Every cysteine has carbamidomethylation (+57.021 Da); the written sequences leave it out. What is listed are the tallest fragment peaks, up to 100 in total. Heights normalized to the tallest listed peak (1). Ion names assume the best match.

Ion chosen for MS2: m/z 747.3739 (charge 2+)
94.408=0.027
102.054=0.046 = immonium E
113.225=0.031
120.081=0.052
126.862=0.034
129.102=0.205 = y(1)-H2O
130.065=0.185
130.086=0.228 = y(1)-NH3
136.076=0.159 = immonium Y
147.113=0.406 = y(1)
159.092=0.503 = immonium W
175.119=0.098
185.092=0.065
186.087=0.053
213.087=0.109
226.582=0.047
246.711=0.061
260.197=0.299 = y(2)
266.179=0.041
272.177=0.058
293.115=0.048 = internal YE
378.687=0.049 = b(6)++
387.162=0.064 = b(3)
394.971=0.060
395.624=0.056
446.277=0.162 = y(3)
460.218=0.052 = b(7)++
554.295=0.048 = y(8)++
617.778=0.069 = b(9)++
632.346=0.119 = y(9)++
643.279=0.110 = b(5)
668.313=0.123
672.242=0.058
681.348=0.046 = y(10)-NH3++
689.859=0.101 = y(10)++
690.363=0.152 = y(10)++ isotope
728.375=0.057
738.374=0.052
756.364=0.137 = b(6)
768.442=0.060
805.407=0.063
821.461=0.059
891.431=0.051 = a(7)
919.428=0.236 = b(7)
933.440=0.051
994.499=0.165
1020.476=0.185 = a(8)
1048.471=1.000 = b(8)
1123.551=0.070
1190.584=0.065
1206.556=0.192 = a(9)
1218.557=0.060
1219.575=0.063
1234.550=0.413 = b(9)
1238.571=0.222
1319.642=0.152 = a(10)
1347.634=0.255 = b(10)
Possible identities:
#1 DDRQQLYEWLK (confidence 99%)
PTMs: none | Calculated monoisotopic mass: 1492.7310 Da | Error: +1.5 ppm | Precursor neutral mass: 1492.733 Da

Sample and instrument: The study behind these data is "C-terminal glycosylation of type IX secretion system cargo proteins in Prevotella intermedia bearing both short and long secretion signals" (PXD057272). The sample was sourced from Prevotella intermedia ATCC 25611 = DSM 20706. The digestion used trypsin. The measurements were made on Orbitrap Fusion Lumos.